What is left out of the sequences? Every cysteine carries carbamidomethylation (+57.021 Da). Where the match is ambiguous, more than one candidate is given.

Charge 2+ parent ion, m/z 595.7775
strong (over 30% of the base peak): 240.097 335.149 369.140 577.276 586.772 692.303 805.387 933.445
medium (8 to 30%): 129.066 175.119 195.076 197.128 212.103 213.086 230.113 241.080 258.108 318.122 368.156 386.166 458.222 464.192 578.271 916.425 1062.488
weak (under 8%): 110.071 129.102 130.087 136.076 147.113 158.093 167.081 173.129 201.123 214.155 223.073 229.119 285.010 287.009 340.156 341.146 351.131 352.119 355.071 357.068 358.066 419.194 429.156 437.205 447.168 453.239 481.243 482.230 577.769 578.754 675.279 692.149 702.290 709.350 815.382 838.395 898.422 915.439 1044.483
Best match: QEQIDLECR, probability 99%
Modified residues: only the fixed ones | Monoisotopic mass: 1189.5397 Da | Mass error: +0.6 ppm | Cleavages seen: 8 of 8 | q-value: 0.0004 | Measured neutral mass: 1189.540 Da | Residues the ladder does not order: none
Matched peaks: 692.303: y5; 577.276: y4; 805.387: y6; 586.772: parent-H2O^2; 369.140: b3-NH3; 933.445: y7; 335.149: y2; 240.097: b2-H2O; 464.192: y3; 241.080: b2-NH3; 258.108: b2; 368.156: b3-H2O; 230.113: a2; 916.425: y7-NH3; 175.119: y1; 458.222: y7-H2O^2; 318.122: y2-NH3; 1062.488: y8; 386.166: b3; 675.279: y5-NH3; 915.439: y7-H2O; 838.395: b7-H2O; 447.168: y3-NH3; 481.243: b4-H2O; 201.123: int ID-CO; 1044.483: y8-H2O; 158.093: y1-NH3; 709.350: b6-H2O; 229.119: int ID

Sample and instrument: Cleavage enzyme: trypsin. Fragmentation technique: HCD.